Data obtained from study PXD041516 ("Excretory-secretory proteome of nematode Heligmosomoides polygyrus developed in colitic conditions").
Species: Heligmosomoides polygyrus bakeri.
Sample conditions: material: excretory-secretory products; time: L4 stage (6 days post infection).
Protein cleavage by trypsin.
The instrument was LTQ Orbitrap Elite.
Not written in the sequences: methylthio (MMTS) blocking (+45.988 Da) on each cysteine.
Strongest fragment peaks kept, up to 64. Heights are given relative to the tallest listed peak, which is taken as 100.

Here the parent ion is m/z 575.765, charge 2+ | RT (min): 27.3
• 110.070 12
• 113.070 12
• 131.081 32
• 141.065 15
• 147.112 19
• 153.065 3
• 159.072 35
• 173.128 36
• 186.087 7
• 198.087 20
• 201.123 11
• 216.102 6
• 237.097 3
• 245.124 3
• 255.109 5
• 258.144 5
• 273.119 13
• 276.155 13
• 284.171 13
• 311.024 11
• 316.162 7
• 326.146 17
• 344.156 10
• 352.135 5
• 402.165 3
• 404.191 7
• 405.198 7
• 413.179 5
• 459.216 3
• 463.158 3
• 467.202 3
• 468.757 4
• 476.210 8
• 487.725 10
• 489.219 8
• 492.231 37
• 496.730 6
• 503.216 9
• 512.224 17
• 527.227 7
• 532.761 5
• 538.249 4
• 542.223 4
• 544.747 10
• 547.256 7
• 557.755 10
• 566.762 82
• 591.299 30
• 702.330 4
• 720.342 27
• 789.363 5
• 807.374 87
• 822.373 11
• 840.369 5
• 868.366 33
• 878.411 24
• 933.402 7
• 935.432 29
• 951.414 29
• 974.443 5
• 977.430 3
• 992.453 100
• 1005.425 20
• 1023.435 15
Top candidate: GTGGASEVSEEK
Confidence: very high
PTMs: none
Share of listed intensity explained: 64%
Protein match: Calponin-like protein OV9M (HPBE_LOCUS7655, A0A3P7XGY9)
Protein positions: 133-144
Taxon: Heligmosomoides polygyrus
Explained peaks:
mz,ion
131.081,a2
141.065,b2-H2O
147.112,y1
186.087,int GGA
198.087,b3-H2O
245.124,a4
255.109,b4-H2O
258.144,y2-H2O
273.119,b4
276.155,y2
316.162,a5
326.146,b5-H2O
344.156,b5
404.191,y7++
405.198,y3
413.179,b6-H2O
459.216,y9-H2O++
487.725,y10-H2O++
492.231,y4
496.730,y10++
538.249,y11-H2O++
542.223,b7-H2O
547.256,y11++
566.762,precursor-H2O++
591.299,y5
702.330,y6-H2O
720.342,y6
789.363,y7-H2O
807.374,y7
878.411,y8
935.432,y9
974.443,y10-H2O
992.453,y10